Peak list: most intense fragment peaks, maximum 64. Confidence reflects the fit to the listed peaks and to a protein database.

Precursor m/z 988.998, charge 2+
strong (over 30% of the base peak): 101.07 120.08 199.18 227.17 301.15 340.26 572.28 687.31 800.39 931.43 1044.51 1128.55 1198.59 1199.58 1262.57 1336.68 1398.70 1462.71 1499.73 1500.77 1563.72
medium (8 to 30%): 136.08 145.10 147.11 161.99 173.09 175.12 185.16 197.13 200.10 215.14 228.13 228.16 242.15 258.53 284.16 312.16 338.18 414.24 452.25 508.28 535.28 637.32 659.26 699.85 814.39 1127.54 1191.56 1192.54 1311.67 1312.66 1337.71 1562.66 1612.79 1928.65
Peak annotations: 175.12 (y1), 338.18 (y2), 572.28 (y4), 687.31 (y5), 800.39 (y6), 931.43 (y7), 1044.51 (y8), 1191.56 (y9), 1262.57 (y10), 1462.71 (y12), 1563.72 (y13), 173.09 (b2), 301.15 (b3), 414.24 (b4), 1198.59 (y10-CH4SO), 1311.67 (y11-CH4SO), 145.10 (a2), 101.07 (imm Q), 120.08 (imm F), 136.08 (imm Y)
Putative IDs:
- TAQLTSLAM[Oxidation]LMLDSFYR [very strong, 99%]
Molecular formula: C87H141N21O27S2
Theoretical neutral mass: 1975.9747 Da
Matched intensity: 48%
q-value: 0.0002
Taxon: Homo sapiens
Order not fixed by the main ion series: T1-A2, S6-L7, S14-F15

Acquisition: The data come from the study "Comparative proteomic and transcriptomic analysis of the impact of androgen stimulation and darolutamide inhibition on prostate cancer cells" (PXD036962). Species of origin: Homo sapiens. Protein digestion was performed with trypsin. Setup: Q Exactive Plus, HCD.